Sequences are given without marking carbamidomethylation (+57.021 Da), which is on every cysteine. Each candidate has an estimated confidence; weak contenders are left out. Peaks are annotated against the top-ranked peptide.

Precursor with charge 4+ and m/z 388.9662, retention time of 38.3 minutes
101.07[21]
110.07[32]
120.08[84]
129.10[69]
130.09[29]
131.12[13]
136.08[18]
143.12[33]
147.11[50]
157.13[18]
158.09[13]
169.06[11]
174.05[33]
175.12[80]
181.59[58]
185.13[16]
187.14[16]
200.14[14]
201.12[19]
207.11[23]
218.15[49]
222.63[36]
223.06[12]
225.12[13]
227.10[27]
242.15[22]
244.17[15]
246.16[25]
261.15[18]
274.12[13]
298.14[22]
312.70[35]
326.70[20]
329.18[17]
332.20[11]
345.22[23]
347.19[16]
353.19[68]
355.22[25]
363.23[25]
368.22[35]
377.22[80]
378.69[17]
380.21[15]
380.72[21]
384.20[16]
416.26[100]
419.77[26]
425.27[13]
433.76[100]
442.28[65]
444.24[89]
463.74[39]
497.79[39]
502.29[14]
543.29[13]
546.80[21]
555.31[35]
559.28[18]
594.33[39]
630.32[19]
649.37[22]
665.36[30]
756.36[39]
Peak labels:
433.76,b7++
444.24,y4
377.22,b6++
129.10,y1-H2O
147.11,y1
218.15,y2
497.79,b8++
222.63,y4++
368.22,b6-H2O++
555.31,b9++
130.09,y1-NH3
298.14,internal PEA
101.07,Imm-Q
546.80,b9-NH3++
326.70,b5++
201.12,y2-NH3
559.28,y5
329.18,y3-H2O
347.19,y3
200.14,y2-H2O
332.20,b8+++
Peptide matches:
#1 RREPITLQDPEAK, probability 99%
Precursor error: -0.8 ppm; Share of listed intensity explained: 39%; Cleavages seen: 8 of 12; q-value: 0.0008; Organism: Homo sapiens

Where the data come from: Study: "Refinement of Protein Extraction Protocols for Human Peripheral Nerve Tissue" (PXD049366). Sample: Homo sapiens. Sample conditions: material: sural nerve tissue, fresh frozen; extract: RIPA buffer then 8 M urea, Bullet Blender; dose: 4700 µg tissue. The digestion used trypsin. Mass spectrometer: Orbitrap Eclipse. Fragmentation method: HCD.